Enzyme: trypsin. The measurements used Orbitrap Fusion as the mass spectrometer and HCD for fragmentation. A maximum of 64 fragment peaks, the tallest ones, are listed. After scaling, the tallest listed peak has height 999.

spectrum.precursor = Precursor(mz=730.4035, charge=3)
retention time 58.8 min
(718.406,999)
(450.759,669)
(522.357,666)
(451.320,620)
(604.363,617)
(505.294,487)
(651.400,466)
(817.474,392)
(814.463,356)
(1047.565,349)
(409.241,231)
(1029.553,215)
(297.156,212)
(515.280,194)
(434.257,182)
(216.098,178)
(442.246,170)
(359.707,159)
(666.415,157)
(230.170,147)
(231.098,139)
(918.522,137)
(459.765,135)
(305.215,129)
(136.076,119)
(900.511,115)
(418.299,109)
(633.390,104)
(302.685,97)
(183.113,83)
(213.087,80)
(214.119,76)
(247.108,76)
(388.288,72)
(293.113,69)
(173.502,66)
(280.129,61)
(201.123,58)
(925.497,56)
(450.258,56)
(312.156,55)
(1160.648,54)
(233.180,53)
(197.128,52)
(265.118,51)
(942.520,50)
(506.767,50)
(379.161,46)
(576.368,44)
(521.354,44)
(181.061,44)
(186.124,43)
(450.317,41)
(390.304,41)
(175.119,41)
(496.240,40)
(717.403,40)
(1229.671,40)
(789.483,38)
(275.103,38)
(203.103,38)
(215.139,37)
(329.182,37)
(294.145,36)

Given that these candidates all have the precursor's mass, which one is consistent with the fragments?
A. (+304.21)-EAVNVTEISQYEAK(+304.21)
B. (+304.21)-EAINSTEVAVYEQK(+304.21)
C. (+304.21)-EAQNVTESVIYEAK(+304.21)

Option A. Looking at matched b and y ions, we get 15 for A, 3 for B and 6 for C.

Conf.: confident, 99%
Explained peaks:
136.076,Y immonium
183.113,internal-VT-H2O
186.124,internal-VN-CO
201.123,internal-VT
203.103,internal-TE-CO
213.087,internal-TE-H2O
214.119,internal-VN
216.098,internal-SQ
231.098,internal-TE
265.118,internal-YE-CO
275.103,internal-YE-H2O
293.113,internal-YE
305.215,tag ion
329.182,internal-ISQ
379.161,internal-SQY
434.257,b1
451.320,y1
505.294,b2
506.767,y6-NH3 2+
515.280,y6 2+
522.357,y2
576.368,a3
604.363,b3
633.390,y3-H2O
651.400,y3
718.406,b4
789.483,a5
814.463,y4
817.474,b5
900.511,b6-H2O
918.522,b6
925.497,y5-NH3
942.520,y5
1029.553,y6
1047.565,b7
1160.648,b8
1229.671,b9-H2O